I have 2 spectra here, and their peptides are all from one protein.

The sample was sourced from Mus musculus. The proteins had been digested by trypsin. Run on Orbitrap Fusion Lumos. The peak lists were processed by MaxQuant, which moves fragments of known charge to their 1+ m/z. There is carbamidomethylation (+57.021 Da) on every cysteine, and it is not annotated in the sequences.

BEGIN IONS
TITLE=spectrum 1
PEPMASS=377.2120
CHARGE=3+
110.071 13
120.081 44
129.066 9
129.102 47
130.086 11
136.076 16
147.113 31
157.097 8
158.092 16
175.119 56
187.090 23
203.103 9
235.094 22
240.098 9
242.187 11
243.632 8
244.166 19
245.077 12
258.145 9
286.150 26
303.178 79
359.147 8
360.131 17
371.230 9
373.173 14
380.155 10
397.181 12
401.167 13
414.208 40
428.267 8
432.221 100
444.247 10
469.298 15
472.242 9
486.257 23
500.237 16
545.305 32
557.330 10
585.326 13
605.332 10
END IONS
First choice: LKEDVLEQR
Confidence: 0.98
Matched peaks: 432.221: y3 | 303.178: y2 | 175.119: y1 | 414.208: y3-H2O | 545.305: y4 | 286.150: y2-NH3 | 486.257: b4 | 158.092: y1-NH3 | 373.173: internal KED | 585.326: b5 | 245.077: internal ED | 242.187: b2 | 557.330: a5 | 472.242: internal KEDV | 258.145: internal KE | 371.230: b3 | 243.632: b4++

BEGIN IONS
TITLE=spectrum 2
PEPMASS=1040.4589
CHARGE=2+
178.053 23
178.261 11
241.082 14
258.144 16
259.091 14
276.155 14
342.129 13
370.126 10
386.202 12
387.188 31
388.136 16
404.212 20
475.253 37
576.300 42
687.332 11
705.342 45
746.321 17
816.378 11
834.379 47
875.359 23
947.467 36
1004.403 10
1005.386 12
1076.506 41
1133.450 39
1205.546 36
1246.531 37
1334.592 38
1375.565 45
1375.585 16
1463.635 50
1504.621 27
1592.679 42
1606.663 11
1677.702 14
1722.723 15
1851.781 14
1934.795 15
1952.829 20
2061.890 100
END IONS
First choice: KTEEEEEEELEETAQEK
Confidence: 0.99
Matched peaks: 1463.635: y12 | 834.379: y7 | 705.342: y6 | 1375.565: b11 | 576.300: y5 | 1592.679: y13 | 1076.506: y9 | 1133.450: b9 | 1334.592: y11 | 1246.531: b10 | 475.253: y4 | 947.467: y8 | 1205.546: y10 | 387.188: y3-NH3 | 1504.621: b12 | 875.359: b7 | 404.212: y3 | 746.321: b6 | 258.144: y2-H2O | 388.136: internal EEE | 1934.795: y16-NH3 | 259.091: internal EE | 241.082: internal EE-H2O | 276.155: y2 | 386.202: y3-H2O | 816.378: y7-H2O | 687.332: y6-H2O | 370.126: internal EEE-H2O | 1004.403: b8

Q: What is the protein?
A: U3 small nucleolar RNA-interacting protein 2 (Rrp9, Q91WM3).

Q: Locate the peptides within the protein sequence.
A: KTEEEEEEELEETAQEK (62-78), LKEDVLEQR (112-120).

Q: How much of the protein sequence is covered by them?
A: 26 of 475 residues covered (5%).